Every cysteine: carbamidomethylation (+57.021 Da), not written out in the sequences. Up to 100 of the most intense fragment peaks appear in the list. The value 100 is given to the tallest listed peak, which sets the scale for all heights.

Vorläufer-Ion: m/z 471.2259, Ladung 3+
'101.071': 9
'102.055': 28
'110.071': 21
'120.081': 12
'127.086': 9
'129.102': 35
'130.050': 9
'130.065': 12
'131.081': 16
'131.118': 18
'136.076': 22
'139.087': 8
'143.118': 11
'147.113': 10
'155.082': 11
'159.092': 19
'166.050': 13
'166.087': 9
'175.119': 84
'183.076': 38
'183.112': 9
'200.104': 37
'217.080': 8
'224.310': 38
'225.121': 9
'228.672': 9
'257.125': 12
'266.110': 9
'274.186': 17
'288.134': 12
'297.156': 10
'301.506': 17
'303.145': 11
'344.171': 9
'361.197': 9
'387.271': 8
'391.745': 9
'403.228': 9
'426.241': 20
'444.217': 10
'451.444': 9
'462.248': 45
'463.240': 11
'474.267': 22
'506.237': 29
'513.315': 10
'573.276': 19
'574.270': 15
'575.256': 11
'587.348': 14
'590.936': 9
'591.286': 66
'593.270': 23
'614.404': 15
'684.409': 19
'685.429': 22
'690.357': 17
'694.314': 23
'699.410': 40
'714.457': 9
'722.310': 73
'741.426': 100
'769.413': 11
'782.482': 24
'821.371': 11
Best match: YRADSEVETWR
Confidence in the match: 99%
PTMs: none
Molecular formula: C61H90N18O21
Calculated monoisotopic mass: 1410.6528 Da
Error: +2.2 ppm
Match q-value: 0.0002
Order taken from the database: Y1-D4
Assigned peaks: y1 175.12; y2 361.20; y3 462.25; y4 591.29; y5 690.36; b4 506.24; b5 593.27; b6 722.31; b7 821.37; y2-NH3 344.17; y4-H2O 573.28; y4-NH3 574.27; b2-NH3 303.15; b5-H2O 575.26; b5-H2O^2+ 288.13; a6 694.31; E immonium 102.06; Y immonium 136.08; W immonium 159.09

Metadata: The biological source of the sample is Streptomyces peucetius subsp. caesius. Cleavage enzyme: trypsin. Mass spectrometer: Q Exactive HF. Fragmentation method: HCD.